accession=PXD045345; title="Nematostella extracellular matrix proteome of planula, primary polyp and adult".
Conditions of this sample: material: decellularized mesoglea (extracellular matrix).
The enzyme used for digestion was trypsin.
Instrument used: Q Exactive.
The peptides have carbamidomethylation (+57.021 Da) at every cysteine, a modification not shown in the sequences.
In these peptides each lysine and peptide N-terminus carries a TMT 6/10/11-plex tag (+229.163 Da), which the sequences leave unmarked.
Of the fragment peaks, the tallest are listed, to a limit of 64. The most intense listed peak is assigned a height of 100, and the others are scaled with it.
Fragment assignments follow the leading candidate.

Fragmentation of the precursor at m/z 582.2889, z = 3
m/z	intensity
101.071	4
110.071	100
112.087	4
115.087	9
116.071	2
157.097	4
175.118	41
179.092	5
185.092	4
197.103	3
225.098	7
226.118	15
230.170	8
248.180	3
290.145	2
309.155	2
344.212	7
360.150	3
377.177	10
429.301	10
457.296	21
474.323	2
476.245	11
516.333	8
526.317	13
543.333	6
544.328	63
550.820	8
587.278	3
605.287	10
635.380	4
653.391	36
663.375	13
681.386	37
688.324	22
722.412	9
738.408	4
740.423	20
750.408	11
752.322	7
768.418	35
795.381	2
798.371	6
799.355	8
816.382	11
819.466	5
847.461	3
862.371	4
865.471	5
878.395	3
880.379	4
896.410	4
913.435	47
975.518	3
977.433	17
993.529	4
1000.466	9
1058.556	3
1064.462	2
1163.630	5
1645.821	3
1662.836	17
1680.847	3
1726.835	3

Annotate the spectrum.
imm. H 110.071 | b4 544.328 | y8-CH4SO 913.435 | y1 175.118 | b5 681.386 | a5 653.391 | b6 768.418 | y6-CH4SO 688.324 | b3 457.296 | a6 740.423 | y8 977.433 | int(PQ) 226.118 | b5-H2O 663.375 | b4-H2O 526.317 | b6-H2O 750.408 | y7-CH4SO 816.382 | y4 476.245 | a3 429.301 | y5 605.287 | y3 377.177 | y9-CH4SO 1000.466 | a4 516.333 | whole tag 230.170 | int(SH) 225.098 | y6 752.322 | b2 344.212 | b7 865.471 | int(SP-CO) 157.097 | y7-H2O 862.371 | imm. Q 101.071 | int(SP) 185.092 | y7 880.379 | imm. R-NH3 112.087 | b8 993.529 | b8-H2O 975.518 | y3-NH3 360.150 | b7-H2O 847.461 | int(SH-CO) 197.103 | y5-H2O 587.278 | y2 290.145 | y9 1064.462

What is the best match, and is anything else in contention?
GGLSHSPQM[+15.9949]EVSDR, firm

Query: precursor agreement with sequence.
That is an error of +2.1 ppm, since the calculated m/z is 582.2877.

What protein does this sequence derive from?
SCP domain-containing protein (NEMVEDRAFT_v1g243143, A7S659), residues 72 to 85.

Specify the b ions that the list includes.
b2, b3, b4, b5, b6, b7 and b8.